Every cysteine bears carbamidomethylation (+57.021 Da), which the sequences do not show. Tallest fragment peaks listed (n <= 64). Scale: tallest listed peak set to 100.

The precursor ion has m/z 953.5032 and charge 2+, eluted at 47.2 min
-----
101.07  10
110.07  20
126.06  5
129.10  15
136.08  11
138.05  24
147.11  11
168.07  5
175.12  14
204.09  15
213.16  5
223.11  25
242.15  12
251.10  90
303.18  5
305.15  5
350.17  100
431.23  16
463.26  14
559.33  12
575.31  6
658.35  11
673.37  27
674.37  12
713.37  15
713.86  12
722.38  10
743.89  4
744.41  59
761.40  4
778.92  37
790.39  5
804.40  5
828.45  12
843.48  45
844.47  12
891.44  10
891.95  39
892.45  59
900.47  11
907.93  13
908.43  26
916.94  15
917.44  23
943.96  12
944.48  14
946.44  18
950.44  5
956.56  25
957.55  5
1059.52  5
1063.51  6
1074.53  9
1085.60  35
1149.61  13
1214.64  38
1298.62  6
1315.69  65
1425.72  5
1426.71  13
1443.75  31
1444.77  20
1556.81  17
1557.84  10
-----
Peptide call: SYVLQTEELVANKQQR
ID confidence: 0.99
Precursor error: -2.0 ppm
Explained intensity: 62%
Backbone bonds with an ion: 14 of 15
Protein match: Semenogelin-1 (SEMG1, P04279)
Position in protein: 193-208
Species: Homo sapiens
Precursor neutral mass: 1904.992 Da
Residues the ladder does not order: S1-Y2
Peak assignments: 350.17 [b3]; 251.10 [b2]; 1315.69 [y11]; 744.41 [y6]; 843.48 [y7]; 1214.64 [y10]; 778.92 [y13++]; 1085.60 [y9]; 1443.75 [y12]; 673.37 [y5]; 223.11 [a2]; 956.56 [y8]; 431.23 [y3]; 713.37 [y12-H2O++]; 175.12 [y1]; 463.26 [b4]; 1426.71 [y12-NH3]; 242.15 [LQ internal]; 559.33 [y4]; 828.45 [y14++]; 713.86 [y12-NH3++]; 658.35 [y11++]; 136.08 [immonium Y]; 722.38 [y12++]; 101.07 [immonium Q]; 1063.51 [b9]; 1425.72 [y12-H2O]; 950.44 [b8]; 303.18 [y2]; 213.16 [VL internal]

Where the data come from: Species of origin: Homo sapiens. The technique used to fragment the peptides was HCD.